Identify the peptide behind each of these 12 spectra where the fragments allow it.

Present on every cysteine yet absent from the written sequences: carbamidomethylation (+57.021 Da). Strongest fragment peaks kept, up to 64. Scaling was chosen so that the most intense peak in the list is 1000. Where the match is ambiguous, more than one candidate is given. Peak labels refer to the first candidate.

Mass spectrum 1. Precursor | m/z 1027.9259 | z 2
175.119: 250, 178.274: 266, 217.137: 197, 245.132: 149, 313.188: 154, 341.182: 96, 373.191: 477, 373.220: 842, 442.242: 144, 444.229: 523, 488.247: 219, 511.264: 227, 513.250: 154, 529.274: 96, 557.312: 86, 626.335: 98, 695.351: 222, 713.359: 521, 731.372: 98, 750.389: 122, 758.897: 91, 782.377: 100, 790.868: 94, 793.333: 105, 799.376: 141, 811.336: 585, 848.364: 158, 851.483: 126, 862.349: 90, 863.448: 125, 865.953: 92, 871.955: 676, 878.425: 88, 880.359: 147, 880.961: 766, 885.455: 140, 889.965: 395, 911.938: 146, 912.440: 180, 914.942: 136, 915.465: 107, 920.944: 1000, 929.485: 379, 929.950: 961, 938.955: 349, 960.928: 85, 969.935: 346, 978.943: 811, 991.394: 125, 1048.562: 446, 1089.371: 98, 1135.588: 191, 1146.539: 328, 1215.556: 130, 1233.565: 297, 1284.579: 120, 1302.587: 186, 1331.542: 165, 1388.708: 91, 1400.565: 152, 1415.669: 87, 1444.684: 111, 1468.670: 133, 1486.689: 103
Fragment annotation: 175.119 = y1 +R, 373.220 = y3 +PT, 811.336 = y7, 1331.542 = y11, 245.132 = b2 +ML, 373.191 = b3 +Q, 444.229 = b4 +A, 557.312 = b5 +I, 442.242 = y4-H3PO4, 529.274 = y5-H3PO4, 713.359 = y7-H3PO4, 793.333 = y7-H2O, 880.359 = y8-H3PO4, 1089.371 = y9-NH3, 1233.565 = y11-H3PO4, 1400.565 = y12-H3PO4, 626.335 = b6-H3PO4, 851.483 = b8-H3PO4, 1146.539 = b10-H3PO4, 217.137 = a2, 978.943 = prec-H3PO4++, 313.188 = internal LQA
Putative IDs:
* MLQAIS(ph)PKQS(ph)PSSS(ph)PTR (95%)
Elemental formula: C76H134N23O35P3S | Neutral mass: 2053.837 Da | Order taken from the database: M1-L2, P7-S10, P11-S14, P15-T16

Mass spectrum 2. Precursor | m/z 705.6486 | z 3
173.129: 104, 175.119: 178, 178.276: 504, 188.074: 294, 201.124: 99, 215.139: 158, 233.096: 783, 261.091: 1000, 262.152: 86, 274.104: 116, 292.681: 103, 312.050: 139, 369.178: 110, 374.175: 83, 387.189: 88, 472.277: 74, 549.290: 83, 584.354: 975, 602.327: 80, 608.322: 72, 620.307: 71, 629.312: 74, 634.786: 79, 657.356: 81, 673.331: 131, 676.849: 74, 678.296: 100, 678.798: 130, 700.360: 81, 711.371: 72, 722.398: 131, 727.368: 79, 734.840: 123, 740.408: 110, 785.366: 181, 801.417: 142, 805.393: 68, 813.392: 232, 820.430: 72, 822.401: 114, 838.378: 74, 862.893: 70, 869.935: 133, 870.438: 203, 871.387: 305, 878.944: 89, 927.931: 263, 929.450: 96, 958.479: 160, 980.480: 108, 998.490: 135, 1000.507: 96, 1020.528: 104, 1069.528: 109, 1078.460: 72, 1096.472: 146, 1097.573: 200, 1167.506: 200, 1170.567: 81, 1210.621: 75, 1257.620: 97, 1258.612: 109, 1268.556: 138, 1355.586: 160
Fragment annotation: 175.119 = y1 +R, 262.152 = y2 +S, 584.354 = y5 +PPK, 292.681 = y5++, 838.378 = y7 +SS(ph), 1096.472 = y9 +EE, 1167.506 = y10 +A, 1268.556 = y11 +T, 634.786 = y11++, 1355.586 = y12 +S, 678.296 = y12++, 734.840 = y13++ +L, 785.366 = y14++ +T, 871.387 = y16++ +GD, 927.931 = y17++ +I, 261.091 = b2 +ME, 374.175 = b3 +I, 740.408 = y7-H3PO4, 998.490 = y9-H3PO4, 1078.460 = y9-H2O, 1069.528 = y10-H3PO4, 1257.620 = y12-H3PO4, 629.312 = y12-H3PO4++, 822.401 = y16-H3PO4++, 878.944 = y17-H3PO4++, 233.096 = a2, 173.129 = internal LS-CO, 201.124 = internal LS, 215.139 = internal TL, 274.104 = internal GDT, 387.189 = internal IGDT, 678.798 = y12++ isotope, 1258.612 = y12-H3PO4 isotope
Putative IDs:
* MEIGDTLSTAEESS(ph)PPKSR (70%)
* MEIGDTLSTAEES(ph)SPPKSR (25%)
These differ only in where the modification sits.
Neutral mass: 2113.924 Da

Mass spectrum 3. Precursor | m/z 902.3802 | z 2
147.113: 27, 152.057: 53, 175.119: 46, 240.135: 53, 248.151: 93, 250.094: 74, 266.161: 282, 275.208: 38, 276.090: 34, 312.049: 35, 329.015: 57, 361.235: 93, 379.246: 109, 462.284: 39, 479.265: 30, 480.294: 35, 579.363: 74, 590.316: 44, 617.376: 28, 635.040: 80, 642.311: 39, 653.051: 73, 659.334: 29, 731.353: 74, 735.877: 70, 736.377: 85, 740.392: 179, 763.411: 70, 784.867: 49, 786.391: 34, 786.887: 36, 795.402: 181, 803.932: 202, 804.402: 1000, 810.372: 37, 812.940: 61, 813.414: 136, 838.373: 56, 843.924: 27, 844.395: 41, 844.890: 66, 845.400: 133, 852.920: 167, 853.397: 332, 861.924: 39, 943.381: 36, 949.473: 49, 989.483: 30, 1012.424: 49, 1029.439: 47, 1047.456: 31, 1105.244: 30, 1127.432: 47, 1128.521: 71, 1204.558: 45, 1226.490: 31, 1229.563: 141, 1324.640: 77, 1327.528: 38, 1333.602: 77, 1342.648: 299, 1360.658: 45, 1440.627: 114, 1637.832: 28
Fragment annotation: 147.113 = y1 +K, 275.208 = y2 +K, 590.316 = y5 +GEE, 943.381 = y8 +GES(ph), 266.161 = b2 +HK, 379.246 = b3 +L, 480.294 = b4 +T, 579.363 = b5 +V, 1047.456 = b9, 659.334 = y6-H3PO4, 845.400 = y8-H3PO4, 1127.432 = y10-H3PO4, 1226.490 = y11-H3PO4, 1440.627 = y13-H3PO4, 784.867 = y14-H3PO4++, 248.151 = b2-H2O, 361.235 = b3-H2O, 462.284 = b4-H2O, 763.411 = b7-H3PO4, 949.473 = b9-H3PO4, 1029.439 = b9-H2O, 853.397 = prec-H3PO4++
Putative IDs:
* HKLTVS(ph)DGES(ph)GEEKK (99%)
Elemental formula: C68H116N20O33P2 | Neutral mass: 1802.746 Da | Order taken from the database: H1-K2, S6-D7, G8-E9, G11-E13

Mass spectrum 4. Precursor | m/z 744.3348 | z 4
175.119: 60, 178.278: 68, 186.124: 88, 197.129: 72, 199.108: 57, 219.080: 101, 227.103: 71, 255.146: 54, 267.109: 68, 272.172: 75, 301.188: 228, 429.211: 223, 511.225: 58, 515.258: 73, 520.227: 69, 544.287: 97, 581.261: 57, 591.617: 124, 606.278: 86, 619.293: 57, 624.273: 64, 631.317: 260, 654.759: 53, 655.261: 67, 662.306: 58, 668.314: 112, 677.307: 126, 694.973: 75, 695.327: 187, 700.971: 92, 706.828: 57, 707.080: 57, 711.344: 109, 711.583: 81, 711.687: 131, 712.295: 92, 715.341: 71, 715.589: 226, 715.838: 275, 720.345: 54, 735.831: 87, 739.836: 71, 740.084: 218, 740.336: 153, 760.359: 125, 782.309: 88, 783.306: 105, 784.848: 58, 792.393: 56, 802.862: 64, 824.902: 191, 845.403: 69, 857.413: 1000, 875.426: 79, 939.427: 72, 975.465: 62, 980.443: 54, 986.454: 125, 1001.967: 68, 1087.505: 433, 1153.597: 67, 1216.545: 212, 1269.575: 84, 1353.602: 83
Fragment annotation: 175.119 = y1 +R, 272.172 = y2 +P, 544.287 = y5 +GSQ, 631.317 = y6 +S, 760.359 = y7 +E, 857.413 = y8 +P, 429.211 = y8++, 986.454 = y9 +E, 1087.505 = y10 +T, 1216.545 = y11 +E, 1353.602 = y12 +H, 677.307 = y12++, 824.902 = y15++ +PVV, 875.426 = y16++ +T, 975.465 = y18++ +EA, 712.295 = b12++, 255.146 = y2-NH3, 655.261 = b11-NH3++, 739.836 = prec-H2O++++, 740.084 = prec-NH3++++, 197.129 = internal PV, 199.108 = internal TP, 227.103 = internal EP, 267.109 = internal HE, 740.336 = prec-NH3++++ isotope
Putative IDs:
* QDSNRS(ph)EKEATPVVHETEPESGSQPR (50%)
* QDS(ph)NRSEKEATPVVHETEPESGSQPR (40%)
These differ only in where the modification sits.
Neutral mass: 2973.310 Da

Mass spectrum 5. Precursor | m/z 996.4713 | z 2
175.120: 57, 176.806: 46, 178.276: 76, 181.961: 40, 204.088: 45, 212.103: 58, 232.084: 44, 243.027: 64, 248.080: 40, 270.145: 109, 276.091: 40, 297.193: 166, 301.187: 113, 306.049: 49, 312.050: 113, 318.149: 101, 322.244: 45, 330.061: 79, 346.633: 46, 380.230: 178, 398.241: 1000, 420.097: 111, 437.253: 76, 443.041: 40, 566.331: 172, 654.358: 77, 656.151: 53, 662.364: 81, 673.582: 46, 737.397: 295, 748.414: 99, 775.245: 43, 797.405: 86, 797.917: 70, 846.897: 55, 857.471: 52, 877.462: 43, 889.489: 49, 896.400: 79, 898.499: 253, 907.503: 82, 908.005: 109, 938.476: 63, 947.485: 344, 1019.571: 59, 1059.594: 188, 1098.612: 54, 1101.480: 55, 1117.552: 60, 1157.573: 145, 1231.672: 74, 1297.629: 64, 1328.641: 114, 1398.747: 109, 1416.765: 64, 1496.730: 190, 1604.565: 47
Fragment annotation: none
Putative IDs: not identified
Neutral mass: 1990.928 Da

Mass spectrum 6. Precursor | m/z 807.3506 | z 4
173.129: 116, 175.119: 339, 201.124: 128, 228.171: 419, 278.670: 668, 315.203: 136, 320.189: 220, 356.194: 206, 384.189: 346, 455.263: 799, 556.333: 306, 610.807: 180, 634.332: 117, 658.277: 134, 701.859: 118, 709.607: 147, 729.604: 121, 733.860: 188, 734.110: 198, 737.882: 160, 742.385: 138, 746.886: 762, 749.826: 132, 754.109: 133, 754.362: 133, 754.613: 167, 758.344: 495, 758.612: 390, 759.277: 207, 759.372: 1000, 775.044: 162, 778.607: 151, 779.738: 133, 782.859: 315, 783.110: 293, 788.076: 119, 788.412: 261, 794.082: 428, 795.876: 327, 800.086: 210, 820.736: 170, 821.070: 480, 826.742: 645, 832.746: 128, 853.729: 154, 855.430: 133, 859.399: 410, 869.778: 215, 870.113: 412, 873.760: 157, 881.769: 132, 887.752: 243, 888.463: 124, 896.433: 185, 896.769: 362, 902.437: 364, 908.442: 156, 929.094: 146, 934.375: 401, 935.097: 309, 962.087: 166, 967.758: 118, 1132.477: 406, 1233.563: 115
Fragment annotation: none
Putative IDs: unassigned
Neutral mass: 3225.373 Da

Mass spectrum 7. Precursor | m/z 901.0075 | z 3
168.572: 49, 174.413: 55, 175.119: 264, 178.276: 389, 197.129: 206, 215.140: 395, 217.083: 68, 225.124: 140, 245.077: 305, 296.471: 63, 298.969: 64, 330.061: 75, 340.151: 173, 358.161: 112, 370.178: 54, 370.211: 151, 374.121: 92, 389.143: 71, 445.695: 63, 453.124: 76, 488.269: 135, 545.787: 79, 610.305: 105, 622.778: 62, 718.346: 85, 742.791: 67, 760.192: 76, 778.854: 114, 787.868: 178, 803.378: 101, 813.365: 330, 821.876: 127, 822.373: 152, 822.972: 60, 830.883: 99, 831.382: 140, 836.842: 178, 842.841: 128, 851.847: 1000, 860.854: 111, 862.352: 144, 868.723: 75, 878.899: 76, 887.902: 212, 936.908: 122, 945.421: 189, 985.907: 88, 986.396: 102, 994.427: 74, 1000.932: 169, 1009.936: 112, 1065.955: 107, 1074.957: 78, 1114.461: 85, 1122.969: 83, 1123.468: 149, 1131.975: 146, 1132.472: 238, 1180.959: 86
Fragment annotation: none
Putative IDs: no peptide assigned
Neutral mass: 2700.001 Da

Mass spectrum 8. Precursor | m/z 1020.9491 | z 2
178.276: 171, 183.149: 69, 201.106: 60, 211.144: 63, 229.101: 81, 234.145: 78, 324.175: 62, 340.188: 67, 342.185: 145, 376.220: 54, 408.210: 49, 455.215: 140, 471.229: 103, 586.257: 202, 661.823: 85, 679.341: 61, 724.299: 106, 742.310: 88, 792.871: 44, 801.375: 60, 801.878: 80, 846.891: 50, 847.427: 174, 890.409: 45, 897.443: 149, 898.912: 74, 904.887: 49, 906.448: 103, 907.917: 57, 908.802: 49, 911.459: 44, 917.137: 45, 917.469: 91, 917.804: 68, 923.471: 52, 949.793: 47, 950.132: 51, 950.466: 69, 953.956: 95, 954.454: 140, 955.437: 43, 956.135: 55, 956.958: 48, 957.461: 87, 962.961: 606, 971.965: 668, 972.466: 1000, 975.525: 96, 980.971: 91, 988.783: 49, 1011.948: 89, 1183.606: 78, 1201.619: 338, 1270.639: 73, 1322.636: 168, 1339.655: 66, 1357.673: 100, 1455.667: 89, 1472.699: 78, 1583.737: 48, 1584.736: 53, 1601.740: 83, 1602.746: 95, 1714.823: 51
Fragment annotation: 234.145 = y2 +SK, 376.220 = y4 +AA, 847.427 = y8, 975.525 = y9 +K, 1201.619 = y11 +PE, 955.437 = y17++, 229.101 = b2 +MP, 342.185 = b3 +I, 471.229 = b4 +E, 586.257 = b5 +D, 1183.606 = y11-H2O, 1270.639 = y12-H3PO4, 1357.673 = y13-H3PO4, 679.341 = y13-H3PO4++, 1472.699 = y14-H3PO4, 1601.740 = y15-H3PO4, 801.375 = y15-H3PO4++, 1714.823 = y16-H3PO4, 906.448 = y17-H3PO4++, 324.175 = b3-H2O, 742.310 = b7-H3PO4, 898.912 = b17-H3PO4++, 201.106 = a2, 971.965 = prec-H3PO4++, 1011.948 = prec-H2O++, 183.149 = internal PI-CO, 211.144 = internal PI, 340.188 = internal PIE, 455.215 = internal PIED, 801.878 = y15-H3PO4++ isotope, 972.466 = prec-H3PO4++ isotope, 1602.746 = y15-H3PO4 isotope
Putative IDs:
* MPIEDSS(ph)PEKGREEAASK (95%)
Elemental formula: C80H134N23O35PS | Neutral mass: 2039.884 Da | Order taken from the database: S6-S7, P8-E9, G11-E14, S17-K18

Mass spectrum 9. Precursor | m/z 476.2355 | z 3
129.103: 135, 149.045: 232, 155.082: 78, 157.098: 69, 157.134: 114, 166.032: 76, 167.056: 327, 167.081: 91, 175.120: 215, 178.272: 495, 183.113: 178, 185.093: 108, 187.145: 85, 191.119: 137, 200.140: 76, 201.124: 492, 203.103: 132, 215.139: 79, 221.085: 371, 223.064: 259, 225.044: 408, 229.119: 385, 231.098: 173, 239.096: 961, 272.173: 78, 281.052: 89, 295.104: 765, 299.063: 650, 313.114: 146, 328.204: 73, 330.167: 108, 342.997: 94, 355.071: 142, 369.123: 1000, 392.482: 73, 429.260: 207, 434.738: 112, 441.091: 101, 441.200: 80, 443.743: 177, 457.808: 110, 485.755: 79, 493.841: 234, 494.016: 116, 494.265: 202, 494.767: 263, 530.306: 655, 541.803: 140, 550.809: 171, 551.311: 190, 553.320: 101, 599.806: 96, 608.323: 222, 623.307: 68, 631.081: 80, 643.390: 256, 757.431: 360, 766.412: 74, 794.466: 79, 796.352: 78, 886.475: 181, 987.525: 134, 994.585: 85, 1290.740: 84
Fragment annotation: 175.120 = y1 +R, 599.806 = y10++, 229.119 = b2 +LD, 429.260 = y4-H3PO4, 215.139 = y4-H3PO4++, 530.306 = y5-H3PO4, 643.390 = y6-H3PO4, 757.431 = y7-H3PO4, 886.475 = y8-H3PO4, 443.743 = y8-H3PO4++, 987.525 = y9-H3PO4, 494.265 = y9-H3PO4++, 550.809 = y10-H3PO4++, 608.323 = y11-H3PO4++, 201.124 = a2, 330.167 = internal DLT, 551.311 = y10-H3PO4++ isotope
Putative IDs:
* LDLTENLTGS(ph)KR (90%)
* LDLTENLT(ph)GSKR (5%)
These differ only in where the modification sits.
Elemental formula: C56H100N17O24P | Neutral mass: 1425.685 Da | Order taken from the database: L1-D2, L3-K11

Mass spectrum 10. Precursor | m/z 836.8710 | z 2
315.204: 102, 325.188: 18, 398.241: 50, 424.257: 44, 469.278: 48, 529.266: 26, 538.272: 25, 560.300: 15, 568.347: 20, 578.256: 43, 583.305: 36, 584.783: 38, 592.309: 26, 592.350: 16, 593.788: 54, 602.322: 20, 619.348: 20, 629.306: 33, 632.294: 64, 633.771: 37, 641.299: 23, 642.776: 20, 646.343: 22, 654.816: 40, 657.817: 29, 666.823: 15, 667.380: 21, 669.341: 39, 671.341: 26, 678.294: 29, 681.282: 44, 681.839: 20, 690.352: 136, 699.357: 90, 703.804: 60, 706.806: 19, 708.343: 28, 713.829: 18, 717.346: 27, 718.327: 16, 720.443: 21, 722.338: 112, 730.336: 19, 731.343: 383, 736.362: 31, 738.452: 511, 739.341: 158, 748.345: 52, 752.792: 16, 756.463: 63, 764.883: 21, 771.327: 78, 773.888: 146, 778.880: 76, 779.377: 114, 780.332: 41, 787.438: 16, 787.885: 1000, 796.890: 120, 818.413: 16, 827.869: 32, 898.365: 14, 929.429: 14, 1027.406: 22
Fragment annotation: 646.343 = y6, 602.322 = b5, 898.365 = b7 +S(ph)E, 1027.406 = b8 +E, 578.256 = b9++ +K, 642.776 = b10++ +E, 678.294 = b11++ +A, 706.806 = b12++ +G, 771.327 = b13++ +E, 671.341 = b6-H3PO4, 929.429 = b8-H3PO4, 529.266 = b9-H3PO4++, 593.788 = b10-H3PO4++, 633.771 = b10-H2O++, 657.817 = b12-H3PO4++, 722.338 = b13-H3PO4++, 787.885 = prec-H3PO4++, 827.869 = prec-H2O++
Putative IDs:
* MASRRS(ph)EEKEAGEI (80%)
* MAS(ph)RRSEEKEAGEI (20%)
These differ only in where the modification sits.
Neutral mass: 1671.727 Da

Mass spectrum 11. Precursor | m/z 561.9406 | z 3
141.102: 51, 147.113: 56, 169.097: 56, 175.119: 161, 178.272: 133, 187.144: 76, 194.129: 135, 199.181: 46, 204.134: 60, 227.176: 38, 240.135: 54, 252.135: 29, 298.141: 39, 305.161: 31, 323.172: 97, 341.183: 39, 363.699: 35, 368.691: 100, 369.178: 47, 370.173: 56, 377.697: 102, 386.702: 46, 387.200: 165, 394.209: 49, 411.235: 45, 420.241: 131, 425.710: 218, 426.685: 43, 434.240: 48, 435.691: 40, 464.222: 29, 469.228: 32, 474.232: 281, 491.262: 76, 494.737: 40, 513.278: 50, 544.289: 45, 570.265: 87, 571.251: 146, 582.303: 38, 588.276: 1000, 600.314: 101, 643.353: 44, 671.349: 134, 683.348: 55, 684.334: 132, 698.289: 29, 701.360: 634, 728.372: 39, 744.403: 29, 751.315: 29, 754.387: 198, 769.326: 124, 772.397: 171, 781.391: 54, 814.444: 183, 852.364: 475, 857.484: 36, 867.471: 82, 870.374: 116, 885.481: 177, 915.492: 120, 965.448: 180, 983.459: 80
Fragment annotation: 175.119 = y1 +R, 387.200 = y3 +PD, 474.232 = y4 +S, 588.276 = y5 +N, 701.360 = y6 +L, 814.444 = y7 +L, 915.492 = y8 +T, 698.289 = b6, 769.326 = b7 +A, 870.374 = b8 +T, 435.691 = b8++, 983.459 = b9 +L, 370.173 = y3-NH3, 570.265 = y5-H2O, 571.251 = y5-NH3, 683.348 = y6-H2O, 684.334 = y6-NH3, 513.278 = b5-H3PO4, 600.314 = b6-H3PO4, 671.349 = b7-H3PO4, 751.315 = b7-H2O, 772.397 = b8-H3PO4, 852.364 = b8-H2O, 386.702 = b8-H3PO4++, 426.685 = b8-H2O++, 885.481 = b9-H3PO4, 965.448 = b9-H2O, 199.181 = internal LL-CO, 227.176 = internal LL
Putative IDs:
* RLSS(ph)SSATLLNSPDR (30%)
* RLSSS(ph)SATLLNSPDR (30%)
* RLS(ph)SSSATLLNSPDR (30%)
* RLSSSS(ph)ATLLNSPDR (5%)
These differ only in where the modification sits.
Neutral mass: 1682.800 Da

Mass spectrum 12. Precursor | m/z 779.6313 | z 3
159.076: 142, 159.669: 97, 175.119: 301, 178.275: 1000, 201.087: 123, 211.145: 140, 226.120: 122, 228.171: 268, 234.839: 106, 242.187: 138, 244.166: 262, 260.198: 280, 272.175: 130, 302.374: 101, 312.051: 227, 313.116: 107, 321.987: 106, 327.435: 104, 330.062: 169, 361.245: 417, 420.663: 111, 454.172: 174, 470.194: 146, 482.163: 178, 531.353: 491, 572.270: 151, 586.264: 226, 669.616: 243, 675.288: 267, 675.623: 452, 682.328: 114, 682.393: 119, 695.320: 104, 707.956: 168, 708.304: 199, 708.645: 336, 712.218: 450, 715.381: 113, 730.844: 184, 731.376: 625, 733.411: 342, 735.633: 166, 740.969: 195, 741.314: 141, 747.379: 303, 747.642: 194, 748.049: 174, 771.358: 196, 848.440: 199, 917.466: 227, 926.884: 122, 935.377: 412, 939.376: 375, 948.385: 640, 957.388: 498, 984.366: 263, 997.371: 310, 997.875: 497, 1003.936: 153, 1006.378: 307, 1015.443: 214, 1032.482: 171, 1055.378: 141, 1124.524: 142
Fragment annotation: 260.198 = y2 +LK, 361.245 = y3 +T, 531.353 = y5 +GL, 733.411 = y7 +SD, 848.440 = y8 +D, 1015.443 = y9 +S(ph), 228.171 = b2 +VK, 572.270 = b6, 939.376 = b9 +HDD, 470.194 = b9++, 242.187 = y2-H2O, 917.466 = y9-H3PO4, 1032.482 = y10-H3PO4, 1006.378 = y19-H3PO4++, 211.145 = b2-NH3
Putative IDs:
* VKGGDDHDDTS(ph)DS(ph)DSDGLTLK (60%)
* VKGGDDHDDT(ph)SDS(ph)DSDGLTLK (30%)
These differ only in where the modification sits.
Neutral mass: 2335.872 Da

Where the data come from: Species in the dataset: Saccharomyces cerevisiae and Homo sapiens. Acquisition instrument: Orbitrap Fusion Lumos.